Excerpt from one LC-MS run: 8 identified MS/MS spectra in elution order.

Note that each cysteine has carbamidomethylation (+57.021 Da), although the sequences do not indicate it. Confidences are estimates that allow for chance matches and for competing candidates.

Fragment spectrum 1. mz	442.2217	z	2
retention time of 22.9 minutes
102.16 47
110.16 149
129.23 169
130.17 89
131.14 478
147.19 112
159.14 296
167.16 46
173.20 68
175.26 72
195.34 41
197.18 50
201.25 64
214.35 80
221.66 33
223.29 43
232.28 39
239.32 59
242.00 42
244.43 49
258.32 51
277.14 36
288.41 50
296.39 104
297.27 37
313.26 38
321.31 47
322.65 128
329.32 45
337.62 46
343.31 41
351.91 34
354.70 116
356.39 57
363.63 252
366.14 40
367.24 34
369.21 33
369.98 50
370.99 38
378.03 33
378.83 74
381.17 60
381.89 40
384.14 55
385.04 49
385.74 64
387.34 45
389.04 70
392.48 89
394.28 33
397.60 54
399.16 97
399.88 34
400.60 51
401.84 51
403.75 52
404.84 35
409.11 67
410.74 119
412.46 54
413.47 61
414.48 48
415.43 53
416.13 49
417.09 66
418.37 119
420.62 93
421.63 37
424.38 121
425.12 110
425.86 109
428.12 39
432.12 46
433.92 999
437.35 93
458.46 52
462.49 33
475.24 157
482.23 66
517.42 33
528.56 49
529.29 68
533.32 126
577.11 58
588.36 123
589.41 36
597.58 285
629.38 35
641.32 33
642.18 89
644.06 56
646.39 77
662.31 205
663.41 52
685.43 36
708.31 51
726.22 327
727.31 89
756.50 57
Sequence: SAHLGGEGR, fairly confident
Monoisotopic mass: 882.4308 Da
Precursor neutral mass: 882.429 Da
Order taken from the database: S1-A2, G6-E7
Fragment matches:
m/z 175.26: y1
m/z 232.28: y2
m/z 418.37: y4
m/z 475.24: y5
m/z 588.36: y6
m/z 159.14: b2
m/z 131.14: a2
m/z 110.16: immonium H
m/z 589.41: y6 isotope

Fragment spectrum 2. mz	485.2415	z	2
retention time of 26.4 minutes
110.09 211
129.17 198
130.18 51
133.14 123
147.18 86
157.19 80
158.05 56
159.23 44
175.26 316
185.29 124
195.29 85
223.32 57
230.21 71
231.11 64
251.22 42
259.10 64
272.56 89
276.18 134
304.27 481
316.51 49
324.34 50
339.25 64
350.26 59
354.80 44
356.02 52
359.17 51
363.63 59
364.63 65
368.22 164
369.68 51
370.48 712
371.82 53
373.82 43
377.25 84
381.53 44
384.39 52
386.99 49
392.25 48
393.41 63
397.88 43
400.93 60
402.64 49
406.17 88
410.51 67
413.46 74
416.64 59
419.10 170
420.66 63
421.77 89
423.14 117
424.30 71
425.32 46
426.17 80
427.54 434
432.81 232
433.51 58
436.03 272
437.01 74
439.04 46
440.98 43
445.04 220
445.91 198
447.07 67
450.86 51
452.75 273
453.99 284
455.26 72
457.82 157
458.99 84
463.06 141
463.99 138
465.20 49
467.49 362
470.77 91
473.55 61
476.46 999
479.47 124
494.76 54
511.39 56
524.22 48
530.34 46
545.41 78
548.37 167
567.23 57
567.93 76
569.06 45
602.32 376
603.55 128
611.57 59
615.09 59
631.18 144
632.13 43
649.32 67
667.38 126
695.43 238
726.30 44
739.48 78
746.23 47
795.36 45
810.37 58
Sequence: TEHGVAAER, fairly confident
Monoisotopic mass: 968.4676 Da
Taxon: Mus musculus
Precursor neutral mass: 968.468 Da
Order taken from the database: T1-E2
Fragment matches:
m/z 175.26: y1
m/z 304.27: y2
m/z 545.41: y5
m/z 602.32: y6
m/z 739.48: y7
m/z 370.48: y7++
m/z 368.22: b3
m/z 524.22: b5
m/z 795.36: b8
m/z 157.19: y1-H2O
m/z 350.26: b3-H2O
m/z 476.46: prec-H2O++
m/z 110.09: immonium H

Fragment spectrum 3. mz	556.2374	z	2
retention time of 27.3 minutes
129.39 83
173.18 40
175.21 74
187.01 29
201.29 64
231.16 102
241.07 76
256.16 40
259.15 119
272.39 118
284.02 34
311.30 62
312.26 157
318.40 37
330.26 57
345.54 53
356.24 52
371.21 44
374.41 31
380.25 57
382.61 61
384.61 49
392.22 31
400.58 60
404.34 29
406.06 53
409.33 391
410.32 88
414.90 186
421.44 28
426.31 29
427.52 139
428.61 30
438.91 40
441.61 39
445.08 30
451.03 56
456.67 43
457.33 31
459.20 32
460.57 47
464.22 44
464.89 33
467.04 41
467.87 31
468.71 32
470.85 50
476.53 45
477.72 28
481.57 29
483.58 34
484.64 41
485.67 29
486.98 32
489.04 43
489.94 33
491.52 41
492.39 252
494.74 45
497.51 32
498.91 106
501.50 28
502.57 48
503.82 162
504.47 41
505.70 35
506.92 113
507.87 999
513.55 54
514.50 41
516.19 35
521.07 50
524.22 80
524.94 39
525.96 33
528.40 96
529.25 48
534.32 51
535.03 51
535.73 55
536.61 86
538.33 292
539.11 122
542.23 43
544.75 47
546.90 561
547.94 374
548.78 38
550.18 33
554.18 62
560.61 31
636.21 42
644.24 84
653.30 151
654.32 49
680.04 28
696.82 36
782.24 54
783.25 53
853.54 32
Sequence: EEAEEDPHR, confident
Monoisotopic mass: 1110.4578 Da
Taxon: Mus musculus
Precursor neutral mass: 1110.460 Da
Order taken from the database: E5-D6
Fragment matches:
m/z 175.21: y1
m/z 312.26: y2
m/z 409.33: y3
m/z 653.30: y5
m/z 853.54: y7
m/z 427.52: y7++
m/z 259.15: b2
m/z 330.26: b3
m/z 459.20: b4
m/z 231.16: a2
m/z 546.90: prec-H2O++
m/z 410.32: y3 isotope
m/z 654.32: y5 isotope

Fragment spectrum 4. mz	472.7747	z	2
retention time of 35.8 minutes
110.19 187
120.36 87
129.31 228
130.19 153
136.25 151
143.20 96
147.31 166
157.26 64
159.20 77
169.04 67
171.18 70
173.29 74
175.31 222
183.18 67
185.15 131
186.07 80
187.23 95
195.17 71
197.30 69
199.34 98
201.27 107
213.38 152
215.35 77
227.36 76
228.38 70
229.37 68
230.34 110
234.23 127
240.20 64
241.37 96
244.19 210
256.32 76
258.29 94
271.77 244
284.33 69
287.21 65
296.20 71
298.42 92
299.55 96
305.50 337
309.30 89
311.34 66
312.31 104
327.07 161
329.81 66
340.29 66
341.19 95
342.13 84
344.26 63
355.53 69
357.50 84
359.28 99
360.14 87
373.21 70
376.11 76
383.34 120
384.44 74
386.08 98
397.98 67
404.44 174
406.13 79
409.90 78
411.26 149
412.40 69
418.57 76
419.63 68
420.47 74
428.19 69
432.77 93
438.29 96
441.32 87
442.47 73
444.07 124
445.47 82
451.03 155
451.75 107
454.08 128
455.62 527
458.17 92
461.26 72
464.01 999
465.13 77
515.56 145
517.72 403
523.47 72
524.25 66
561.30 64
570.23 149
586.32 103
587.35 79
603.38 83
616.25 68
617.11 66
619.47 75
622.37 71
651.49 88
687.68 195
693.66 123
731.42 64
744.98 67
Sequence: QEAVLVASK, confident
Monoisotopic mass: 943.5338 Da
Taxon: Mus musculus
Precursor neutral mass: 943.535 Da
Order taken from the database: Q1-E2, A3-V4
Fragment matches:
m/z 147.31: y1
m/z 234.23: y2
m/z 305.50: y3
m/z 404.44: y4
m/z 517.72: y5
m/z 687.68: y7
m/z 258.29: b2
m/z 129.31: y1-H2O
m/z 240.20: b2-H2O
m/z 241.37: b2-NH3
m/z 311.34: b3-H2O
m/z 312.31: b3-NH3
m/z 523.47: b5-H2O
m/z 693.66: b7-H2O
m/z 230.34: a2
m/z 464.01: prec-H2O++

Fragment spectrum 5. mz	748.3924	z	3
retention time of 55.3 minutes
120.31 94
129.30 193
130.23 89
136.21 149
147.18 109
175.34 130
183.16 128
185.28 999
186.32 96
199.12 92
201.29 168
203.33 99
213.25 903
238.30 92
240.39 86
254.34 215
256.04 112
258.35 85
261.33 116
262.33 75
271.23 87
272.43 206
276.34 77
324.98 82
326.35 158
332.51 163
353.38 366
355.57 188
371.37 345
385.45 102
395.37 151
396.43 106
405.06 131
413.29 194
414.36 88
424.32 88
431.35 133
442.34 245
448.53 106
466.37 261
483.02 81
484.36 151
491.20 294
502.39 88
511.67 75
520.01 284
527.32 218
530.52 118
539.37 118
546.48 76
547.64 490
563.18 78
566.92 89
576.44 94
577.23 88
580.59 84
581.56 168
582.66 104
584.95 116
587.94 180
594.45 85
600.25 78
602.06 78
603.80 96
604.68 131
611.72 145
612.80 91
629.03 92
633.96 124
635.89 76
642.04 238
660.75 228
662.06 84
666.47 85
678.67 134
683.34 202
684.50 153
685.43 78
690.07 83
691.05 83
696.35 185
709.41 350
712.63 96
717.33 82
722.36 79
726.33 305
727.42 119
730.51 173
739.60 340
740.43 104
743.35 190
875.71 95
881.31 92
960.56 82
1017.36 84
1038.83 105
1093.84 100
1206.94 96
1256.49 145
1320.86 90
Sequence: IVRRGM[+15.9949]PPGGGGEVVFSCPVR, fairly confident
Monoisotopic mass: 2242.1463 Da
Taxon: Homo sapiens
Precursor neutral mass: 2242.155 Da
Order taken from the database: I1-V2, R3-P7, E13-V15, F16-C18, P19-R21
Fragment matches:
m/z 371.37: y3
m/z 603.80: y11++
m/z 660.75: y13++
m/z 709.41: y14++
m/z 213.25: b2
m/z 547.64: b11++
m/z 576.44: b12++
m/z 739.60: b15++
m/z 353.38: y3-H2O
m/z 600.25: y5-H2O
m/z 185.28: a2 or b3++

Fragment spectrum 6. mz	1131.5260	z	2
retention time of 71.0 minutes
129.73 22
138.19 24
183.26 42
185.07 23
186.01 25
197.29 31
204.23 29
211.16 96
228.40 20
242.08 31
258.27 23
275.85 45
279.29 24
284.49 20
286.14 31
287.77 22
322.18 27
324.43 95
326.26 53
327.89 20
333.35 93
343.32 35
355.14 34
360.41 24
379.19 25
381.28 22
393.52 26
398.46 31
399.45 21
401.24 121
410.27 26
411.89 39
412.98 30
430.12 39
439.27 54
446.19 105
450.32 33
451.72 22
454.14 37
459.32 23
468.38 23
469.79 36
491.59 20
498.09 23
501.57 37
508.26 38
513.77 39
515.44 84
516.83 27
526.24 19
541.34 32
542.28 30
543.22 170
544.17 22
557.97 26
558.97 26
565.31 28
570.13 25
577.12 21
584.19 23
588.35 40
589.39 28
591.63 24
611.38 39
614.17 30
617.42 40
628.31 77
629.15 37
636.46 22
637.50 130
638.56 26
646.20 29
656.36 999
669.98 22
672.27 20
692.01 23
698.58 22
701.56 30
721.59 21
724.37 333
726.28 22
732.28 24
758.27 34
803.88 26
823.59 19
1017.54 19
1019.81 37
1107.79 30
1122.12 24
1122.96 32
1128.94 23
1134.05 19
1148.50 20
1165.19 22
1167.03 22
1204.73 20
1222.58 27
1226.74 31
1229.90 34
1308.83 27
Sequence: GCDPLLPSNCEPVVSPSMFR, confident
Monoisotopic mass: 2261.0279 Da
Taxon: Mus musculus
Precursor neutral mass: 2261.037 Da
Order taken from the database: G1-D3, P7-V13, P16-M18, F19-R20
Fragment matches:
m/z 322.18: y2
m/z 637.50: y5
m/z 724.37: y6
m/z 823.59: y7
m/z 333.35: b3
m/z 430.12: b4
m/z 543.22: b5
m/z 656.36: b6
m/z 515.44: a5
m/z 628.31: a6
m/z 544.17: b5 isotope
m/z 638.56: y5 isotope

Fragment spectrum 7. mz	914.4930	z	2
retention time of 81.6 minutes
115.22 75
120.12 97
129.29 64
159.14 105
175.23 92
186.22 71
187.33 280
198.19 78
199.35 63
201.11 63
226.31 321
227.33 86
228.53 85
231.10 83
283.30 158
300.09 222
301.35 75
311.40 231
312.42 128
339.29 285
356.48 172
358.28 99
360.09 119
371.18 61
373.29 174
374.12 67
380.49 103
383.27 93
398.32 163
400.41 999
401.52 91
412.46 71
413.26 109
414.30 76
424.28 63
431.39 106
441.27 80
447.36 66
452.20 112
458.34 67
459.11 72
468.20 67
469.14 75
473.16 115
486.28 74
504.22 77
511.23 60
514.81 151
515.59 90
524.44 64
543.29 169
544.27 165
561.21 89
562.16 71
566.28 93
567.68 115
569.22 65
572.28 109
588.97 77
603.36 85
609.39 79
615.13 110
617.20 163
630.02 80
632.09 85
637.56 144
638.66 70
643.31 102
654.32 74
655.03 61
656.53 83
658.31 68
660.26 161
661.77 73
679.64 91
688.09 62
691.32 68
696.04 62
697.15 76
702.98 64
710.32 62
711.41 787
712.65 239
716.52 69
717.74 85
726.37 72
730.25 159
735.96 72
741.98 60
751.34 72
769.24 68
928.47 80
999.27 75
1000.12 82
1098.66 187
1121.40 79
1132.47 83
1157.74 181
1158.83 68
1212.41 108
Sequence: WADLMLVAPLDANTLGK, fairly confident
Monoisotopic mass: 1826.9601 Da
Taxon: Mus musculus
Precursor neutral mass: 1826.971 Da
Order taken from the database: W1-D3, V7-A8, P9-D11, A12-K17
Fragment matches:
m/z 603.36: y6
m/z 928.47: y9
m/z 1098.66: y11
m/z 373.29: b3
m/z 486.28: b4
m/z 617.20: b5
m/z 730.25: b6
m/z 186.22: y2-H2O
m/z 300.09: y3-NH3
m/z 468.20: b4-H2O
m/z 458.34: a4

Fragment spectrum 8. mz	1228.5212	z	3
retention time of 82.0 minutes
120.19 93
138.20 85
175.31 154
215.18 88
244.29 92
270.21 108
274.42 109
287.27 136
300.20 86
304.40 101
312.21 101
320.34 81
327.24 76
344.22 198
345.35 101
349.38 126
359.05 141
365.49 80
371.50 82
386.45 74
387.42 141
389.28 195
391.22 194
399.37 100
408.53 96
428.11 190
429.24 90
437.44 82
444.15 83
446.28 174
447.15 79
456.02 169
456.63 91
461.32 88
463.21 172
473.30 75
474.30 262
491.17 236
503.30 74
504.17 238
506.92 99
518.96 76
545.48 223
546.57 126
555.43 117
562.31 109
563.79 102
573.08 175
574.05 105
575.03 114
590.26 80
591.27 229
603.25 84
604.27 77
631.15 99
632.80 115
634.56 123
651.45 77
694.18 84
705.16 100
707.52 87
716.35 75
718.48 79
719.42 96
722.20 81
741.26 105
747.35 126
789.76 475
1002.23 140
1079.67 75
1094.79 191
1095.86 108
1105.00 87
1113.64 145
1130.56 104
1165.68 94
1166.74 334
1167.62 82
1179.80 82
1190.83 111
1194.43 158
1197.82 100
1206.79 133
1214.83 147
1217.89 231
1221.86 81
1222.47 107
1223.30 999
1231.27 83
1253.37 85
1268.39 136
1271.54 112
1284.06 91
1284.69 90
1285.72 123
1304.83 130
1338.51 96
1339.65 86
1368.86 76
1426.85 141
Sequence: NGDGFVDQDEYIADMFSHEDNGPEPDWVLSER, confident
Monoisotopic mass: 3682.5430 Da
Taxon: Mus musculus
Precursor neutral mass: 3682.542 Da
Order taken from the database: N1-G4, Q8-D9, E10-N21, G22-D26
Fragment matches:
m/z 175.31: y1
m/z 304.40: y2
m/z 391.22: y3
m/z 504.17: y4
m/z 603.25: y5
m/z 789.76: y6
m/z 1284.69: y11
m/z 1368.86: y23++
m/z 344.22: b4
m/z 491.17: b5
m/z 590.26: b6
m/z 705.16: b7
m/z 270.21: b3-NH3
m/z 327.24: b4-NH3
m/z 473.30: b5-H2O
m/z 287.27: b3 or y2-NH3
m/z 1130.56: y9 or y19++
m/z 120.19: immonium F

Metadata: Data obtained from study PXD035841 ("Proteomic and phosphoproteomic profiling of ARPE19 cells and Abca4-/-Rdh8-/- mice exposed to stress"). Species in the dataset: Homo sapiens and Mus musculus. Sample details: genotype: Abca4-/-Rdh8-/- double knockout; material: retina. Proteolytic enzyme: trypsin. The fragmentation method was HCD, and the measurements were made on Orbitrap Fusion Lumos. The fragment scans are low resolution (about ±0.5 m/z).